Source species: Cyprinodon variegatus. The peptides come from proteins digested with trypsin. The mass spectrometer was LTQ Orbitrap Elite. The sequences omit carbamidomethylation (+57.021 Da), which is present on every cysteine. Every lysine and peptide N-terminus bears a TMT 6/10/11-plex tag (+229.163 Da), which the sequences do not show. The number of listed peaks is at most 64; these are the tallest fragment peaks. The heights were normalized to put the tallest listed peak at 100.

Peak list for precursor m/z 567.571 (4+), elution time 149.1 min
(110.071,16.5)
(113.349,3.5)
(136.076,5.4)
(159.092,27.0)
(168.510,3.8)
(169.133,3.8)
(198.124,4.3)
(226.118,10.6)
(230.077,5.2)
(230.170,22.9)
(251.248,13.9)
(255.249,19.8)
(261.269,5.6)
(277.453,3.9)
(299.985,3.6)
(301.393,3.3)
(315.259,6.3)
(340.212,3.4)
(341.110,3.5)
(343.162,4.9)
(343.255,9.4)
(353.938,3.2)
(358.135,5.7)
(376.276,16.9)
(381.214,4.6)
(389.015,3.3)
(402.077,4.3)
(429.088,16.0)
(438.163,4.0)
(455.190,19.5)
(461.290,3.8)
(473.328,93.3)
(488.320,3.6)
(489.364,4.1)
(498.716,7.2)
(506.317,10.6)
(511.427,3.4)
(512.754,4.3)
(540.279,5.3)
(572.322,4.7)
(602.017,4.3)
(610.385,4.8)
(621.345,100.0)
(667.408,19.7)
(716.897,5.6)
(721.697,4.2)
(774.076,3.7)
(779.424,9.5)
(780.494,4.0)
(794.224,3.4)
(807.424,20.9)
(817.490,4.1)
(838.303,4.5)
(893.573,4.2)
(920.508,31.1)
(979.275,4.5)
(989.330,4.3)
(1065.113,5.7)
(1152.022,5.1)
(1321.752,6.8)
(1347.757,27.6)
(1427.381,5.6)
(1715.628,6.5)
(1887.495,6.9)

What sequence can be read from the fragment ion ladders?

The uncharged mass of the precursor at m/z 567.571 (4+) is 2266.255 Da.

Beginning at water plus a proton (19.018), read the y ions from the C-terminus:
y1 376.276: +357.258 = K(+229.16)
y2 473.328: +97.052 = P
y3 610.385: +137.057 = H
y4 667.408: +57.023 = G
y5 780.494: +113.086 = L/I
y6 893.573: +113.079 = L/I
y 1347.757: +454.184 = an unassigned stretch
Gap between the last y ion and the whole peptide (MH+): 919.51 = an unassigned stretch

The b-ion series, read from the N-terminus, with a start of 1.007 (one proton):
b1 343.255: +342.248 = L/I with the terminal +229.16
b2 506.317: +163.062 = Y
b3 621.345: +115.028 = D
b4 807.424: +186.079 = W
b5 920.508: +113.084 = L/I

What the steps support is LYDWL<gap 454.184>LLGHPK; they leave the rest open. L stands for leucine or isoleucine, which have the same mass.

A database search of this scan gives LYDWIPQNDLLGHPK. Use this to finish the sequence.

- PQND: calculated 454.181, observed 454.184
The peptide's calculated mass is 2266.252 Da.

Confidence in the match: 0.98
Identified fragments: b3 (621.35), y2 (473.33), b5 (920.51), y10 (1347.76), immonium W (159.09), tag ion (230.17), b4 (807.42), y4 (667.41), internal-PQND (455.19), y1 (376.28), immonium H (110.07), b2 (506.32), internal-PQ (226.12), a4 (779.42), b1 (343.26), a1 (315.26), internal-QND (358.14), immonium Y (136.08), internal-ND (230.08), internal-NDL (343.16), y3 (610.39), internal-PQ-CO (198.12), y6 (893.57), y5 (780.49)